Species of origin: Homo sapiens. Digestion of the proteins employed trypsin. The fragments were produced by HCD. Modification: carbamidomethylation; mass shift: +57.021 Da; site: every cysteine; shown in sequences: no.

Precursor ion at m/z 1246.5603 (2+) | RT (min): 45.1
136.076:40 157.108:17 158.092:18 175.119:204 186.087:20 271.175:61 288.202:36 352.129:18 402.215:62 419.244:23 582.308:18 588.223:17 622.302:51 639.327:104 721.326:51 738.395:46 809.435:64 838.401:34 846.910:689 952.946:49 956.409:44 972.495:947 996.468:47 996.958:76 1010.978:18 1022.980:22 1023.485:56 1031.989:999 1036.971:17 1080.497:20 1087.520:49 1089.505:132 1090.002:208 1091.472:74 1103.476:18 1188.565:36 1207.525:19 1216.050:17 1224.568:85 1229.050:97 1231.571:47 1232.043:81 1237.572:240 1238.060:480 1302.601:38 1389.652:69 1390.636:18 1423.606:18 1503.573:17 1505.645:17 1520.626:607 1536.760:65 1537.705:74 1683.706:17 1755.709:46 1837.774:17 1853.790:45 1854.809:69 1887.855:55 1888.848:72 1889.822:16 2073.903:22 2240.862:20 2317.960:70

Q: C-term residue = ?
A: Arginine, R.

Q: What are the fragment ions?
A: 175.12 = y1, 288.20 = y2, 419.24 = y3, 582.31 = y4, 639.33 = y5, 738.40 = y6, 809.44 = y7, 972.50 = y8, 1087.52 = y9, 1188.57 = y10, 1302.60 = y11, 1389.65 = y12, 846.91 = y14(2+), 952.95 = y16(2+), 996.47 = y17(2+), 1031.99 = y18(2+), 1089.51 = y19(2+), 186.09 = b2, 588.22 = b6, 956.41 = b9, 1103.48 = b10, 1520.63 = b14, 1683.71 = b15, 1853.79 = b17, 2073.90 = b19, 157.11 = y1-18, 271.18 = y2-17, 402.22 = y3-17, 622.30 = y5-17, 838.40 = y14-17(2+), 1887.86 = y16-17, 1022.98 = y18-18(2+), 1023.49 = y18-17(2+), 1080.50 = y19-18(2+), 158.09 = a2, 1237.57 = parent-18(2+), 1238.06 = parent-17(2+), 136.08 = imm. Y, 1090.00 = y19(2+) isotope, 1888.85 = y16-17 isotope

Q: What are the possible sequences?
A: GQEDASPDRFSNTDYAVGYMLR, 0.99

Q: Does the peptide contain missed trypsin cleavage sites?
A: It contains 1, located after R9.